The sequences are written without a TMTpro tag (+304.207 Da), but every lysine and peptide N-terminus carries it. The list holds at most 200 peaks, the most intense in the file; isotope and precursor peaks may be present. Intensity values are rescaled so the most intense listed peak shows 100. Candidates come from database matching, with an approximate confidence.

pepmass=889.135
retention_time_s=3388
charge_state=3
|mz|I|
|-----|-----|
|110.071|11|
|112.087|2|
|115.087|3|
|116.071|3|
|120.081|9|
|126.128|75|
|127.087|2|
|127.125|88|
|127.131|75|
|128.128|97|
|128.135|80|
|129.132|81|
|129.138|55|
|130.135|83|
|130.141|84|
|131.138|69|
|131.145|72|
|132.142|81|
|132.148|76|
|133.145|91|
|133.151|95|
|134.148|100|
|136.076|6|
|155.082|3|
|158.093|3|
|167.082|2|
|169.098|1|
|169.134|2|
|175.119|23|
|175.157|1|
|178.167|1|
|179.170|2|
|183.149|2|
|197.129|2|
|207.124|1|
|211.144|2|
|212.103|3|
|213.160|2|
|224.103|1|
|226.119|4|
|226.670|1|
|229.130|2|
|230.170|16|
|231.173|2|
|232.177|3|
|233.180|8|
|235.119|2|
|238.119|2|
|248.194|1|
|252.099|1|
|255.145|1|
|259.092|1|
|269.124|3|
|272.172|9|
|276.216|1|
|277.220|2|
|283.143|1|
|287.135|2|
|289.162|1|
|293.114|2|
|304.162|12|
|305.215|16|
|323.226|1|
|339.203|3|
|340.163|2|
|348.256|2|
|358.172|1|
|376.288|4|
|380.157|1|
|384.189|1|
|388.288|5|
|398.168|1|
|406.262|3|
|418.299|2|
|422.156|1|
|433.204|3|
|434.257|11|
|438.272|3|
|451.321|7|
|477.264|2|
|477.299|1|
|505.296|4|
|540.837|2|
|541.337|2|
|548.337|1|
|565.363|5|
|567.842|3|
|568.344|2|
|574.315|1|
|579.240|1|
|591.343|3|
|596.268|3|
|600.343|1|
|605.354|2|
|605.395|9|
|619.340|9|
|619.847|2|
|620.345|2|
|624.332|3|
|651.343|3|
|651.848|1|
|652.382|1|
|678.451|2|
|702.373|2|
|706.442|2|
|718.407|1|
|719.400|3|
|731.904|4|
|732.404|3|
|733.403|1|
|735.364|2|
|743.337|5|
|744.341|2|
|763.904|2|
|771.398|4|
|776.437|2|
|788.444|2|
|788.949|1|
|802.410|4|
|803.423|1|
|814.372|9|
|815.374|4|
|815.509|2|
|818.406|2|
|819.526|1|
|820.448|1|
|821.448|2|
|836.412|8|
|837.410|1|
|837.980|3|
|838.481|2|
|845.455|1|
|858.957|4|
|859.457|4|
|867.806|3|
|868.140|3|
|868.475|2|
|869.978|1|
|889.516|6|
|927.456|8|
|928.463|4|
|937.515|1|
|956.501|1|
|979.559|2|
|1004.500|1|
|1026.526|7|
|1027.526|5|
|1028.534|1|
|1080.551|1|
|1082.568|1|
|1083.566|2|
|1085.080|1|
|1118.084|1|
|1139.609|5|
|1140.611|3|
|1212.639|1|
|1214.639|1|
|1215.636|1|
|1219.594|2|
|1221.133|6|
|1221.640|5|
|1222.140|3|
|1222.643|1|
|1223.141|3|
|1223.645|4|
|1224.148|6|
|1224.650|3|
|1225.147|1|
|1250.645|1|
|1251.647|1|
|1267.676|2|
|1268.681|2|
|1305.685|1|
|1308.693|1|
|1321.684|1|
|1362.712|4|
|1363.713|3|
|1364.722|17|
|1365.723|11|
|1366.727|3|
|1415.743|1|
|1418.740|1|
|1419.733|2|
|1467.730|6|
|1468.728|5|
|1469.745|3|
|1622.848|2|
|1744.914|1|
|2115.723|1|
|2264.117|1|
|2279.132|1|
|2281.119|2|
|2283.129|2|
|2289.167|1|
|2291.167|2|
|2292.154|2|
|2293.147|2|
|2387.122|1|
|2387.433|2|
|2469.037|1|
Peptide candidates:
- EANM[+15.9949]KCPQIVIAFYEER (99%)
Modifications: oxidation on M4
Elemental formula: C106[13C]14H191N25[15N]4O34S2
Monoisotopic mass: 2664.3901 Da
Matched intensity: 83%
Taxon: Homo sapiens
Measured neutral mass: 2664.383 Da
Residues the ladder does not order: M4-K5
Labelled peaks:
112.087 → imm R-NH3
120.081 → imm F
126.128 → reporter
127.125 → reporter
127.131 → reporter
128.128 → reporter
128.135 → reporter
129.132 → reporter
129.138 → reporter
130.135 → reporter
130.141 → reporter
131.138 → reporter
131.145 → reporter
132.142 → reporter
132.148 → reporter
133.145 → reporter
133.151 → reporter
134.148 → reporter
136.076 → imm Y
158.093 → y(1)-NH3
175.119 → y(1)
287.135 → y(2)-NH3
304.162 → y(2)
305.215 → tag ion
339.203 → int. PQI
406.262 → a(1)
422.156 → int. YEE
433.204 → y(3)
434.257 → b(1)
438.272 → int. PQIV
477.299 → a(2)
505.296 → b(2)
579.240 → y(4)-NH3
591.343 → a(3)
596.268 → y(4)
619.340 → b(3)
620.345 → b(3) isotope
651.343 → b(6)++
651.848 → b(6)++ isotope
702.373 → b(4)-CH4SO
743.337 → y(5)
744.341 → y(5) isotope
763.904 → b(8)++
814.372 → y(6)
815.374 → y(6) isotope
820.448 → b(9)++
867.806 → p-CH4SO+++
868.140 → p-CH4SO+++ isotope
868.475 → p-CH4SO+++ 2nd isotope
869.978 → b(10)++
927.456 → y(7)
928.463 → y(7) isotope
1026.526 → y(8)
1027.526 → y(8) isotope
1028.534 → y(8) 2nd isotope
1139.609 → y(9)
1140.611 → y(9) isotope
1250.645 → y(10)-NH3
1251.647 → y(10)-NH3 isotope
1267.676 → y(10)
1268.681 → y(10) isotope
1364.722 → y(11)
1365.723 → y(11) isotope
1366.727 → y(11) 2nd isotope
1467.730 → y(12)
1468.728 → y(12) isotope
1622.848 → b(9)-NH3

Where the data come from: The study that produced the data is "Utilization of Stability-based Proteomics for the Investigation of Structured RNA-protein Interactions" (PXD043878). The biological source of the sample is Homo sapiens. Sample conditions: strain: LNCaP; material: nuclear lysate. The peptides result from digestion with trypsin. MS instrument: Orbitrap Exploris 480 | fragmentation: HCD.